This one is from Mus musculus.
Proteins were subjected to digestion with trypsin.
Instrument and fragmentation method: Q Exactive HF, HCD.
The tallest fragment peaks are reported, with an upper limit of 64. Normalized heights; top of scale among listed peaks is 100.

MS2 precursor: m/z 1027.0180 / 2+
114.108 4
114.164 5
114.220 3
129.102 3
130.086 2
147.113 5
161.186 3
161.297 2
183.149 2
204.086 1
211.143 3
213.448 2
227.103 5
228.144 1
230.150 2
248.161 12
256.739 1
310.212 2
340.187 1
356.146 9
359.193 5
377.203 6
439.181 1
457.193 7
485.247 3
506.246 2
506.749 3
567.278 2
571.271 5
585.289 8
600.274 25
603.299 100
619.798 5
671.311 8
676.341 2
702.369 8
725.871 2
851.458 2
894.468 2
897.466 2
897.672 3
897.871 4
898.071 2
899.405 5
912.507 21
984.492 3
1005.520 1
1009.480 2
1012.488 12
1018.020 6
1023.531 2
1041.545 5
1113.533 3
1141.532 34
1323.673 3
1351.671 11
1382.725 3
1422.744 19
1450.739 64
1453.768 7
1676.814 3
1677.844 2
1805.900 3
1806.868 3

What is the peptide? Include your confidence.
* ARQEDAPMIEPLVPEETK, 99%

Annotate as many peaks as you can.
y1-H2O = 129.102 | y1-NH3 = 130.086 | y1 = 147.113 | internal-PL-CO = 183.149 | internal-PL = 211.143 | internal-EP = 227.103 | b2 = 228.144 | y2-H2O = 230.150 | y2 = 248.161 | internal-PLV = 310.212 | internal-IEP = 340.187 | internal-PEE = 356.146 | y3-H2O = 359.193 | y3 = 377.203 | internal-PEET = 457.193 | b4 = 485.247 | y4 = 506.246 | b9^2 = 506.749 | b10^2 = 571.271 | y5-H2O = 585.289 | b5 = 600.274 | y5 = 603.299 | b11^2 = 619.798 | b6 = 671.311 | b12^2 = 676.341 | y6 = 702.369 | b13^2 = 725.871 | b8 = 899.405 | y8 = 912.507 | a9 = 984.492 | b9 = 1012.488 | p-H2O^2 = 1018.020 | y9-H2O = 1023.531 | y9 = 1041.545 | a10 = 1113.533 | b10 = 1141.532 | a12 = 1323.673 | b12 = 1351.671 | y12 = 1382.725 | a13 = 1422.744 | b13 = 1450.739 | y13 = 1453.768

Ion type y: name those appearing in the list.
y1, y2, y3, y4, y5, y6, y8, y9, y12 and y13.

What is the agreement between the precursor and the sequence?
Theoretical m/z = 1027.0172, thus error = +0.8 ppm.

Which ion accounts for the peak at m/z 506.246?
m/z 506.246 corresponds to y4, i.e. the last 4 residues (EETK), charge 1+.